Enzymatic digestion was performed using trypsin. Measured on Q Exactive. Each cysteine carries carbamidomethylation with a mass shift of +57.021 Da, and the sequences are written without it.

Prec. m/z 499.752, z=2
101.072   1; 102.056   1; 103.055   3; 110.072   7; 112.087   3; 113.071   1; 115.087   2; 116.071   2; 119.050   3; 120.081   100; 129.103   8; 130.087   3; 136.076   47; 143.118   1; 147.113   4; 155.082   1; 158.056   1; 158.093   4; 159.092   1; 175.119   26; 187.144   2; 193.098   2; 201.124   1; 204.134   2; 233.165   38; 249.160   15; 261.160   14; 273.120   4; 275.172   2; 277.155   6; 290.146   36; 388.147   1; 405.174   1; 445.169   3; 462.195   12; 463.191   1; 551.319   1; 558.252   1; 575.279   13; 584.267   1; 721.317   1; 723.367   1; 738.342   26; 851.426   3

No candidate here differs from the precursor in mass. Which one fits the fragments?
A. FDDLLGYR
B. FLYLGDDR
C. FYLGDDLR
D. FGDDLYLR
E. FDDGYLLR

The answer is B. Tally of matched b and y ions: 2 for A, 8 for B, 3 for C, 2 for D and 2 for E.

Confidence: secure
Identified fragments: immonium R-NH3 (112.087), immonium F (120.081), immonium Y (136.076), y1-NH3 (158.093), y1 (175.119), a2 (233.165), int LY-CO (249.160), b2 (261.160), y2-NH3 (273.120), int LY (277.155), y2 (290.146), y3-NH3 (388.147), y3 (405.174), y4-NH3 (445.169), y4 (462.195), y5-NH3 (558.252), y5 (575.279), y6-NH3 (721.317), y6 (738.342), y7 (851.426)